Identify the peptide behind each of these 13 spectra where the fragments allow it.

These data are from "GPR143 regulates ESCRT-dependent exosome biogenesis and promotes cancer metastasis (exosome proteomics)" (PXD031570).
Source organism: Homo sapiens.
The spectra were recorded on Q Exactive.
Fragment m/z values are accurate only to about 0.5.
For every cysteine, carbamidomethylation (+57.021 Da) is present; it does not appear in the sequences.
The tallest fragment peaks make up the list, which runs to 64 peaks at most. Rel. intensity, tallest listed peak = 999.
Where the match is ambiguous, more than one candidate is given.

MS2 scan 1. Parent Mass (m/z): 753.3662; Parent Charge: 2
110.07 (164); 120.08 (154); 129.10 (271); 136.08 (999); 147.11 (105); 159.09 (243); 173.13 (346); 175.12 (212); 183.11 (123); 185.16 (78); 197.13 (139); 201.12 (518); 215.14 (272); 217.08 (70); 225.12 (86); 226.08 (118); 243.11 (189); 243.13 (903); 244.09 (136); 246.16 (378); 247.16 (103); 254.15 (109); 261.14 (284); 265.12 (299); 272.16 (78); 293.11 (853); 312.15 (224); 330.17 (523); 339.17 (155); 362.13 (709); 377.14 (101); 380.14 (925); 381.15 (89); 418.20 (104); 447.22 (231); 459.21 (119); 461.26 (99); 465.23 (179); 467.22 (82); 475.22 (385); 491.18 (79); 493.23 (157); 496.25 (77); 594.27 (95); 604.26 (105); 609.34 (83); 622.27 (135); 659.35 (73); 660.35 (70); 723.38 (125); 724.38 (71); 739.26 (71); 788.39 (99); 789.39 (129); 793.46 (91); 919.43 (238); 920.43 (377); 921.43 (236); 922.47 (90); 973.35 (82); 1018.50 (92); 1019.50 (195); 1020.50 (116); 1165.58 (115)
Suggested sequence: unknown
Precursor neutral mass: 1504.718 Da

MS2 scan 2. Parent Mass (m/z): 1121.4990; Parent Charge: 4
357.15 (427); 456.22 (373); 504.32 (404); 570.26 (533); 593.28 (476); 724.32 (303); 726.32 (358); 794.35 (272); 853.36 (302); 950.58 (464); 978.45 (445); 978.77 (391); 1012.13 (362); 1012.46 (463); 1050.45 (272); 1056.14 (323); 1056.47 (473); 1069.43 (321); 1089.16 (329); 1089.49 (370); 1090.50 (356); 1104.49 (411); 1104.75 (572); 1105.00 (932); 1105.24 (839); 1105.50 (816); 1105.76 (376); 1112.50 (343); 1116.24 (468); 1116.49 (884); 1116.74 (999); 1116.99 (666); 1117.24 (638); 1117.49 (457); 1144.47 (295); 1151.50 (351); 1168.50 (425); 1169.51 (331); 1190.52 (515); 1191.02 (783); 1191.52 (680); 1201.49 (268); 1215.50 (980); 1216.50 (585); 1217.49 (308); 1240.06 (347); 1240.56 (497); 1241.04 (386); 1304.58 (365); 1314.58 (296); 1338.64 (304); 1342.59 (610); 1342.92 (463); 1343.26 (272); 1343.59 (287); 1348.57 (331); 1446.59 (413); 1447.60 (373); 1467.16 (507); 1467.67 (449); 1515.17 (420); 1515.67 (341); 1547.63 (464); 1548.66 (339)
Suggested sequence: not identified
Precursor neutral mass: 4481.967 Da

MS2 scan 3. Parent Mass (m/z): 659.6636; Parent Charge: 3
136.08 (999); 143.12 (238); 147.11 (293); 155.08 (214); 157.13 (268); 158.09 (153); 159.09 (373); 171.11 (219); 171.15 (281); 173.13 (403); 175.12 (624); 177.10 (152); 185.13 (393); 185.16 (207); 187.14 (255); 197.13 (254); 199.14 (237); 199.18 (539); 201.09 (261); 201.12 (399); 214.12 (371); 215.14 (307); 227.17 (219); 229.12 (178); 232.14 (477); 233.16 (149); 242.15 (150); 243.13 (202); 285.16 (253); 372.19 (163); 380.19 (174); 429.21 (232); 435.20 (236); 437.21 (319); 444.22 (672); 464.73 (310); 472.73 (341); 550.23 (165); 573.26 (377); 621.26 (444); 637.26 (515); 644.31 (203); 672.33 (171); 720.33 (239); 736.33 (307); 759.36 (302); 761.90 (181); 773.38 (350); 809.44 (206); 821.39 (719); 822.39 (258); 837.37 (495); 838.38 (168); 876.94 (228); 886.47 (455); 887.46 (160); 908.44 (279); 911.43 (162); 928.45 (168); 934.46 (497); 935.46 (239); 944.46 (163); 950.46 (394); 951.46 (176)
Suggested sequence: none found
Precursor neutral mass: 1975.969 Da

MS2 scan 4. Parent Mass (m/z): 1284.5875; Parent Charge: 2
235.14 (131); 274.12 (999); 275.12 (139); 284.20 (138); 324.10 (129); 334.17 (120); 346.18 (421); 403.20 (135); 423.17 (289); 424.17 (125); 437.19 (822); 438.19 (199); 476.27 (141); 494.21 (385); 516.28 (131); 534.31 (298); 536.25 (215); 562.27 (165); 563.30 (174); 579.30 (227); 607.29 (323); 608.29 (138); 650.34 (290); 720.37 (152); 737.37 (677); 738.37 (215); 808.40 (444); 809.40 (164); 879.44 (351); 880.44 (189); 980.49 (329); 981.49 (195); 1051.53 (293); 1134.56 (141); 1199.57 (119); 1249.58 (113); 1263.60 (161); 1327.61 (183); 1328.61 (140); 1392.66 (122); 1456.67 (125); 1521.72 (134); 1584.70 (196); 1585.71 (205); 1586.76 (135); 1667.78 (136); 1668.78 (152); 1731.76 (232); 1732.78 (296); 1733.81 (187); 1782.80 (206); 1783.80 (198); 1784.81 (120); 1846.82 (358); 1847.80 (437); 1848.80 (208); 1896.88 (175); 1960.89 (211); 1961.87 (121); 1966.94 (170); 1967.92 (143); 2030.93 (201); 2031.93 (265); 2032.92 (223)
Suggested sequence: unidentified
Precursor neutral mass: 2567.160 Da

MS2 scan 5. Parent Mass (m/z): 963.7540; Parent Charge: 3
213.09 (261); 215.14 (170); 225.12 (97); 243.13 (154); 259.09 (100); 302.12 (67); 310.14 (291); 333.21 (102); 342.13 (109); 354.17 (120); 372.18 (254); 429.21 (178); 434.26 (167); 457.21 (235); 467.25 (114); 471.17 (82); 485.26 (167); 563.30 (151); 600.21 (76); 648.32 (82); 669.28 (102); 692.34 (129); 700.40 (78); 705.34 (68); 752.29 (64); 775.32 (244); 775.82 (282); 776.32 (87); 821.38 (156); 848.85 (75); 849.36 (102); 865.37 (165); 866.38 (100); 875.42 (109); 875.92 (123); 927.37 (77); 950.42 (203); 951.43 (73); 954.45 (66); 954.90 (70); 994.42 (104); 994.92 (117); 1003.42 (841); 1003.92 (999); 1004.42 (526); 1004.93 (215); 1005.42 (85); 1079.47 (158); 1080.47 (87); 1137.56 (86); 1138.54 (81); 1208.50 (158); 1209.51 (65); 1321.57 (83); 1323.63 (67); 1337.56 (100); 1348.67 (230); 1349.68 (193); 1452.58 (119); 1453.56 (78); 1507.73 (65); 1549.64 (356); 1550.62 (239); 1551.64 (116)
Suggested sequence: not identified
Precursor neutral mass: 2888.240 Da

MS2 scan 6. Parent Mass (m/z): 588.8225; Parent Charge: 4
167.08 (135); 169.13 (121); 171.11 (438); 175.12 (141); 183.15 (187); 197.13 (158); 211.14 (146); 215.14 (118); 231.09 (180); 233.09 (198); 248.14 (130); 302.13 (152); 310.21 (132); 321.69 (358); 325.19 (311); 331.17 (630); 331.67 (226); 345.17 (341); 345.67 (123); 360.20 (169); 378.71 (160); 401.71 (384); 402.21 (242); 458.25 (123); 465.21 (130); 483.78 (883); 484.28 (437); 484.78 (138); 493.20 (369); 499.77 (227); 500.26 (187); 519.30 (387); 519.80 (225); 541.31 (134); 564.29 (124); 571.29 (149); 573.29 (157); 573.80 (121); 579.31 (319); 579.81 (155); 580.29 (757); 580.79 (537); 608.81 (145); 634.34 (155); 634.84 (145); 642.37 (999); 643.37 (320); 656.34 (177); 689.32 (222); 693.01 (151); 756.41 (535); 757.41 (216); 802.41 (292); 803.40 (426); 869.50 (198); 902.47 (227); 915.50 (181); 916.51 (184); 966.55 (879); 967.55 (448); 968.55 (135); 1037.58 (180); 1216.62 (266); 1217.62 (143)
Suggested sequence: none found
Precursor neutral mass: 2351.261 Da

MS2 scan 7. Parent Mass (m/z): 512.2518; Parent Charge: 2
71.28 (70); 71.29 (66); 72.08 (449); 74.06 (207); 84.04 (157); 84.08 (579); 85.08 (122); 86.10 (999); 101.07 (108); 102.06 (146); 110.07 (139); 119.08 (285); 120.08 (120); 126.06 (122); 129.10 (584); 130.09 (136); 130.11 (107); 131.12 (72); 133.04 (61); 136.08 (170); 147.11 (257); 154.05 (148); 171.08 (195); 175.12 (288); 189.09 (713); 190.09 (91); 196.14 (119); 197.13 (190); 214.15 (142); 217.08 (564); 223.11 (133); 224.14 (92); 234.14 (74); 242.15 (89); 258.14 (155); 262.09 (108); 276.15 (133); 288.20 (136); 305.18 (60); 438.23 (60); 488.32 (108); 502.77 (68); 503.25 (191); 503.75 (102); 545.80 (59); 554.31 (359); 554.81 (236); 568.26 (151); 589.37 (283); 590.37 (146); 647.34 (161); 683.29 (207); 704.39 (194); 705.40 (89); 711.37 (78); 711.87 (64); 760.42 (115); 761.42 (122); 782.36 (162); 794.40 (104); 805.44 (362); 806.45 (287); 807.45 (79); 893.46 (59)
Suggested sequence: QLVDYEEK (85%)
Molecular formula: C45H70N10O17
Cleavages seen: 5 of 7
Precursor neutral mass: 1022.489 Da
Interpreted peaks:
  72.08 Imm-V
  86.10 Imm-L/I
  101.07 a1
  129.10 y1-H2O
  136.08 Imm-Y
  147.11 y1
  214.15 a2
  242.15 b2
  258.14 y2-H2O
  276.15 y2
  438.23 b4-H2O
  503.25 precursor-H2O^2
  568.26 y4
  683.29 y5
  782.36 y6

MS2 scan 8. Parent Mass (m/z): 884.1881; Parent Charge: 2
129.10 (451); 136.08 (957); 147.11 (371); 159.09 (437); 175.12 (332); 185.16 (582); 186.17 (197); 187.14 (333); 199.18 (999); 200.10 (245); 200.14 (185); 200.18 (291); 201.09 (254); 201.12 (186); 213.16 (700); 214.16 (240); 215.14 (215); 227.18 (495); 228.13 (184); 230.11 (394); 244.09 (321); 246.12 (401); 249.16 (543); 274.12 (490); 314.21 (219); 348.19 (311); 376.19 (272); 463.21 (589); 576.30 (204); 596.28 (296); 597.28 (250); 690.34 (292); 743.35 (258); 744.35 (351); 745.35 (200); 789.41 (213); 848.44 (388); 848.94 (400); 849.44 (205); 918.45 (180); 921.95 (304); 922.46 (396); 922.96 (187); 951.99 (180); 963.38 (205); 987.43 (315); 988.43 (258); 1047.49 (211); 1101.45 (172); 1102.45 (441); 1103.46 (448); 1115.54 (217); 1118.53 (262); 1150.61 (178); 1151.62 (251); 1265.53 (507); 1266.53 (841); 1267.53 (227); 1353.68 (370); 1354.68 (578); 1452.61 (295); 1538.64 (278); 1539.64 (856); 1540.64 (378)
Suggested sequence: no confident match
Precursor neutral mass: 1766.362 Da

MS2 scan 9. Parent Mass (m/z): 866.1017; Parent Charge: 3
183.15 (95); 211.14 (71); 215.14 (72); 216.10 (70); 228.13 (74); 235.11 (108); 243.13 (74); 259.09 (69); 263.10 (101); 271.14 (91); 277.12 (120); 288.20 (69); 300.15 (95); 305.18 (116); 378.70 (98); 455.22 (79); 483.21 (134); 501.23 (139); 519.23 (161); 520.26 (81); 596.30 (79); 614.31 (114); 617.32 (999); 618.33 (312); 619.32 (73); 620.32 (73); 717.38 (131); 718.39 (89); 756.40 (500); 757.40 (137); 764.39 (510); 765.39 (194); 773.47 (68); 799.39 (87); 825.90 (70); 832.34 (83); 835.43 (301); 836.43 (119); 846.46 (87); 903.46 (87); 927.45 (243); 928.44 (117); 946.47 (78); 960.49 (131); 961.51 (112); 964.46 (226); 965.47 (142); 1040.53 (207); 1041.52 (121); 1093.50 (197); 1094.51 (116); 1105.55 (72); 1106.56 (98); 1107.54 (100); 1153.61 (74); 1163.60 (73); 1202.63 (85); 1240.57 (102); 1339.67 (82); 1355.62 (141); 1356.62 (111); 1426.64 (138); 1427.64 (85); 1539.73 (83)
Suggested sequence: none found
Precursor neutral mass: 2595.283 Da

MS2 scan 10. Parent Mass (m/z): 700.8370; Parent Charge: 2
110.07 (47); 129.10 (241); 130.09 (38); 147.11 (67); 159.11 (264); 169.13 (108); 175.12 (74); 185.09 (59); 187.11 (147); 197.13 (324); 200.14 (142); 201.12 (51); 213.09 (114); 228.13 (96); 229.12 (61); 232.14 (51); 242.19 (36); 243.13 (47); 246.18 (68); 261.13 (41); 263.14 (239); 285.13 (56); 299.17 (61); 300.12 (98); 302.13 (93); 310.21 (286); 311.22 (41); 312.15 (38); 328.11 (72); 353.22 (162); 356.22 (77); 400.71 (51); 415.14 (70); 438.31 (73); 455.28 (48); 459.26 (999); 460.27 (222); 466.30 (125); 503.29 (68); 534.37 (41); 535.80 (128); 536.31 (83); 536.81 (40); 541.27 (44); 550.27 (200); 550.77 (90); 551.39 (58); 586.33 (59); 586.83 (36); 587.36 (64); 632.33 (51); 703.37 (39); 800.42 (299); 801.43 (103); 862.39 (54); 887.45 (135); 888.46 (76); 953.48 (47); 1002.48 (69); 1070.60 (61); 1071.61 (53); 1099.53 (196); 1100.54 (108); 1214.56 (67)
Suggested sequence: no reliable match
Precursor neutral mass: 1399.659 Da

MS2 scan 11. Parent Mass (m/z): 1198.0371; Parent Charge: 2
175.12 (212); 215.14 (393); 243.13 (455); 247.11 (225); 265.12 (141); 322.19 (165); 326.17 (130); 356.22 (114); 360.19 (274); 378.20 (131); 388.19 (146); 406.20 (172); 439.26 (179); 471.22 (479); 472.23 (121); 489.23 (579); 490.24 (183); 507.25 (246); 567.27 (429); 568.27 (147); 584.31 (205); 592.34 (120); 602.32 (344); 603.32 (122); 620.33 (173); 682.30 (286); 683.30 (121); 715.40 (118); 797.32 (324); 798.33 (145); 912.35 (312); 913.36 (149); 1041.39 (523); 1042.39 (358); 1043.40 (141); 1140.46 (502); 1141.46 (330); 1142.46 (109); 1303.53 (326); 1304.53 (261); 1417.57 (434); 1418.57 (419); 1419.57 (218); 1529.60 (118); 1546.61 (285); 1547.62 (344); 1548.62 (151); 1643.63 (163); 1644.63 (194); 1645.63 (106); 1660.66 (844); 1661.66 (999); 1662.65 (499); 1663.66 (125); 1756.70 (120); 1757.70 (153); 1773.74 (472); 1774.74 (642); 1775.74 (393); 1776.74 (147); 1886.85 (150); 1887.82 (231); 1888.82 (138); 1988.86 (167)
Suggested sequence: not identified
Precursor neutral mass: 2394.060 Da

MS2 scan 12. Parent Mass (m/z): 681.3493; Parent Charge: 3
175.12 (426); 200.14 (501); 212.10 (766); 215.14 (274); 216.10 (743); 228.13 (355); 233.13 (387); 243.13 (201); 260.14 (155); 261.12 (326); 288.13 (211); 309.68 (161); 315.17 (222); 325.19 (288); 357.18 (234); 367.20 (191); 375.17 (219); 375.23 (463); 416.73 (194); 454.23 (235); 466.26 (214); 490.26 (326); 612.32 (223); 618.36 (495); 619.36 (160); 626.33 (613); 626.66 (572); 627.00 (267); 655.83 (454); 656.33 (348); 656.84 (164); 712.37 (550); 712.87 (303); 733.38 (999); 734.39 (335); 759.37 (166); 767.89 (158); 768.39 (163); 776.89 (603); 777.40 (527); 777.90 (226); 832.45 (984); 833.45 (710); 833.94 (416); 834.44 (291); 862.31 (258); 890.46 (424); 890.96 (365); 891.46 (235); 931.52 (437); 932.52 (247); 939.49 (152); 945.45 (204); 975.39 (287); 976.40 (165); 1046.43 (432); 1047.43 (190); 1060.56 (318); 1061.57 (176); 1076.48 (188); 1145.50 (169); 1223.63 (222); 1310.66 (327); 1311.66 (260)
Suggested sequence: unassigned
Precursor neutral mass: 2041.026 Da

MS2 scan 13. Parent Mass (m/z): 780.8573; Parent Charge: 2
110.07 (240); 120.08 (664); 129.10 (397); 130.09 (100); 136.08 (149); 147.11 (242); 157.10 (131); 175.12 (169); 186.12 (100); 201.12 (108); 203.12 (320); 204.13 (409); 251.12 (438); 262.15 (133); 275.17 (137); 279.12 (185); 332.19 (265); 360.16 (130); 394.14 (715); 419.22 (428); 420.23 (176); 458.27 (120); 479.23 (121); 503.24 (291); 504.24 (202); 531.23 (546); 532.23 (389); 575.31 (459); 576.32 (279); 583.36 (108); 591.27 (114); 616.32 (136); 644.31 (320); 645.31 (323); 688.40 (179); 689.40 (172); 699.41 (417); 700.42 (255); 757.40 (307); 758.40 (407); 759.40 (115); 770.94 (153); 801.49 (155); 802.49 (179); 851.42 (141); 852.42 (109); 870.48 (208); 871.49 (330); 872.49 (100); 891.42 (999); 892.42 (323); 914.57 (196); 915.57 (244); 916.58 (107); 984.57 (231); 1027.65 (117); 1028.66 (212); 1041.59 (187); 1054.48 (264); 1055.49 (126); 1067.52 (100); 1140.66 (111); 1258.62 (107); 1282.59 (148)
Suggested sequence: no peptide assigned
Precursor neutral mass: 1559.700 Da